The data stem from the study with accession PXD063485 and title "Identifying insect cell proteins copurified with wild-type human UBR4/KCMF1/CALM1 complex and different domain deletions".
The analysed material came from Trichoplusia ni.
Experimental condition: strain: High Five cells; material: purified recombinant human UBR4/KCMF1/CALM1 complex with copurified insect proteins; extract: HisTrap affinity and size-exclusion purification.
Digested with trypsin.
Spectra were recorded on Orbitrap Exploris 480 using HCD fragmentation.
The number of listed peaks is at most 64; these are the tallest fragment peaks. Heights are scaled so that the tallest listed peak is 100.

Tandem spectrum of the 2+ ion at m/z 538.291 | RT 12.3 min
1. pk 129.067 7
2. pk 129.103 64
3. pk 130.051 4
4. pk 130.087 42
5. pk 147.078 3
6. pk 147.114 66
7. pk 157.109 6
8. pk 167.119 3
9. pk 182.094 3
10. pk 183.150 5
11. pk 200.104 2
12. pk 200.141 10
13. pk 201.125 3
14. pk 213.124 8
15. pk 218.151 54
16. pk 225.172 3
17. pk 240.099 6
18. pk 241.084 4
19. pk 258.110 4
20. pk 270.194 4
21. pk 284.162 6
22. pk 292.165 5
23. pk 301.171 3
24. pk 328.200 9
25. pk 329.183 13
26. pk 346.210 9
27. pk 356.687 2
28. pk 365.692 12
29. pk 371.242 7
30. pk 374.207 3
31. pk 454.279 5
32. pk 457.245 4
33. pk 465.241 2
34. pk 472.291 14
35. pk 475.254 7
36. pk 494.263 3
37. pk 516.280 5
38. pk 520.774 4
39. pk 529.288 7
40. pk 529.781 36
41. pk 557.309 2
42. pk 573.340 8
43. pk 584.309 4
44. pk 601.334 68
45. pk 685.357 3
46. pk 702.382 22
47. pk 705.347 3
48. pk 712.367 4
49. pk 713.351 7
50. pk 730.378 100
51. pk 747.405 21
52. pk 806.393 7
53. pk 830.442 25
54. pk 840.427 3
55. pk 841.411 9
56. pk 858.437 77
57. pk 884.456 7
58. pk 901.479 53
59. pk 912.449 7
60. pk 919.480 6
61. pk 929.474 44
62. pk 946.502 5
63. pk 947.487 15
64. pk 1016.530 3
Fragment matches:
mz,ion
147.114,y1 +K
218.151,y2 +A
346.210,y3 +Q
475.254,y4 +E
705.347,y6 +TE
806.393,y7 +T
919.480,y8 +I
270.194,b2 +RI
371.242,b3 +T
472.291,b4 +T
601.334,b5 +E
301.171,b5(2+)
730.378,b6 +E
365.692,b6(2+)
858.437,b7 +Q
929.474,b8 +A
465.241,b8(2+)
129.103,y1-18
130.087,y1-17
200.141,y2-18
201.125,y2-17
328.200,y3-18
329.183,y3-17
457.245,y4-18
454.279,b4-18
584.309,b5-17
292.165,b5-18(2+)
712.367,b6-18
713.351,b6-17
356.687,b6-18(2+)
840.427,b7-18
841.411,b7-17
912.449,b8-17
573.340,a5
702.382,a6
830.442,a7
901.479,a8
529.288,p-18(2+)
529.781,p-17(2+)
200.104,int QA
240.099,int EQ-18
258.110,int EQ
Candidate sequences:
1. RITTEEQAK: near certain, 99%
Elemental formula: C44H78N14O17 | Theoretical neutral mass: 1074.5669 Da | Backbone bonds with an ion: 8 of 8 | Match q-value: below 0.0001 | Protein: Uncharacterized abhydrolase domain-containing protein DDB_G0269086-like (LOC113499605, A0A7E5W617) | Position in protein: 500-508